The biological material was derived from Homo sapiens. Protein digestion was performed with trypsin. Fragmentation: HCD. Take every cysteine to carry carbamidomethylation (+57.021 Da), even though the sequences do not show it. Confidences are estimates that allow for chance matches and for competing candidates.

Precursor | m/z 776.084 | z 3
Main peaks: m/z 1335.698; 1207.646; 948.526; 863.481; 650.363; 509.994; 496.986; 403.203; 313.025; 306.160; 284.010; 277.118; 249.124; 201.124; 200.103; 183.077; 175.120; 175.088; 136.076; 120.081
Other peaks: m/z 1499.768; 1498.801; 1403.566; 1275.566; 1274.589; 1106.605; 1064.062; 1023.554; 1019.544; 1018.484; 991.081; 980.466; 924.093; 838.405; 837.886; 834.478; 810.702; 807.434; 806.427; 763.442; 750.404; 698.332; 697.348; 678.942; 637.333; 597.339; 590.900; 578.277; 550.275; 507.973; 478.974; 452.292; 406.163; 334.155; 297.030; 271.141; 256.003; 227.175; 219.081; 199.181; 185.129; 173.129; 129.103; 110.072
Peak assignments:
175.120 y1 +R
650.363 y5
763.442 y6 +L
834.478 y7 +A
948.526 y8 +N
1019.544 y9 +A
1106.605 y10 +S
1207.646 y11 +T
1335.698 y12 +Q
806.427 y14^2+ +LY
1064.062 y19^2+
200.103 b2 +AQ
271.141 b3 +A
183.077 b2-NH3
403.203 int AM[Oxidation]AL
120.081 F immonium
136.076 Y immonium
Interpretation: AQAM[Oxidation]ALLLYQTSANALAEFKR
Estimated probability: 0.99
Mods: oxidation on M4; Source protein: Protein FAM43A (FAM43A, Q8N2R8); Species: Homo sapiens; Measured neutral mass: 2325.230 Da; Residues whose order the peaks leave open: A1-Q2, M4-L7, L8-Y9, A17-K20